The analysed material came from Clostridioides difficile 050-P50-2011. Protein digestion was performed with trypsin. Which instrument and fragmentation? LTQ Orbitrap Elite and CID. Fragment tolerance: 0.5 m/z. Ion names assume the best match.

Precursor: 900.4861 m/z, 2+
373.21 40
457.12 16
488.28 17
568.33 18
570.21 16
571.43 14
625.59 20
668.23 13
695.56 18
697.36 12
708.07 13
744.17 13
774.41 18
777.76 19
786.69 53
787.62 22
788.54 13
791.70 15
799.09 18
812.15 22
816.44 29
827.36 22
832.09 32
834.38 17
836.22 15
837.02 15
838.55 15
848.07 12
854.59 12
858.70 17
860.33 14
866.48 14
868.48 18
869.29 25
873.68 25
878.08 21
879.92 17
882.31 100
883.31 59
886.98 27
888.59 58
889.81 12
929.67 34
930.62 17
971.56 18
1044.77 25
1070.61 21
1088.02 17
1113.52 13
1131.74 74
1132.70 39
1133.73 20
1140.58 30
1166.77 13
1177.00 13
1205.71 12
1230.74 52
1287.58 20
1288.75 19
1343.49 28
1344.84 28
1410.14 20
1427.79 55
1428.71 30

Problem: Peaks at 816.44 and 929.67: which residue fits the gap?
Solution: Gap 113.23: leucine or isoleucine (L/I), residue mass 113.08.

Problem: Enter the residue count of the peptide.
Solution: Residues: 16.

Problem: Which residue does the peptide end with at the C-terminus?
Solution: Lysine, i.e. K.

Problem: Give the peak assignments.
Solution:
- y3, 373.21
- b4, 457.12
- y4, 488.28
- b5, 570.21
- y14²⁺, 786.69
- y7, 816.44
- y8, 929.67
- y8 iso1, 930.62
- y9, 1044.77
- y10, 1131.74
- y10 iso1, 1132.70
- b11-H2O, 1166.77
- y11, 1230.74
- b13, 1427.79
- b13 iso1, 1428.71

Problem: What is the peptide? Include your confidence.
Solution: IDEVLVSDISIKDPEK - confident

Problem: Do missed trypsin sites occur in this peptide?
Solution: It contains 1, located after K12.

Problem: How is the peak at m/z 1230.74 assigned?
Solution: The ion observed at m/z 1230.74 is y11. It represents the last 11 residues (VSDISIKDPEK), charge 1+.

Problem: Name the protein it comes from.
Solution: ABC transporter multidrug-family ATP-binding/permease (SAMEA1710456_02639, A0AAX3H2R0), residues 474 to 489 (other genes whose proteins hold it: 2).